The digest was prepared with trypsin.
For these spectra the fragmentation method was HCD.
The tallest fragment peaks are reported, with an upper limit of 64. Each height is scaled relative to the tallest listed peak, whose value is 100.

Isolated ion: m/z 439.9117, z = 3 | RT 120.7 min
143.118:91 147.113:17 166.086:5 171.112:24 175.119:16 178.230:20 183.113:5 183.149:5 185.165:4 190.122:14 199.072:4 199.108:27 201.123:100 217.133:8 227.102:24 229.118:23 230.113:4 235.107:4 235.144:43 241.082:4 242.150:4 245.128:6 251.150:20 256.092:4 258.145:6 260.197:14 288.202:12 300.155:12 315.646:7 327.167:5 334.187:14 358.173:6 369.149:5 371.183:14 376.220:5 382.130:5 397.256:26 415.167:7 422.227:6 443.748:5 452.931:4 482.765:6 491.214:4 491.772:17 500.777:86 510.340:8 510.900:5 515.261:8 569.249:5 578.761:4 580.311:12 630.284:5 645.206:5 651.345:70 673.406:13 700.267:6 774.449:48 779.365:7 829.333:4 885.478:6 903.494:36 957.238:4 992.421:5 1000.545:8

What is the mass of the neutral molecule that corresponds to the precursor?
From (m/z − 1.00728) × 3 we get 1316.713 Da.

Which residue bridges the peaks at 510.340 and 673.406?
A difference of 163.066 is observed; it matches tyrosine (Y), residue mass 163.063.

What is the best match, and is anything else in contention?
GIFPETYIHLK
Reliability: 99%

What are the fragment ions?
{"a2": 143.118, "y1": 147.113, "b2": 171.112, "y2": 260.197, "y8³⁺": 334.187, "y3": 397.256, "internal-PETY": 491.214, "y8-H2O²⁺": 491.772, "y8²⁺": 500.777, "y4": 510.340, "internal-TYIH": 515.261, "y5": 673.406, "y6": 774.449, "y7-H2O": 885.478, "y7": 903.494, "y8": 1000.545}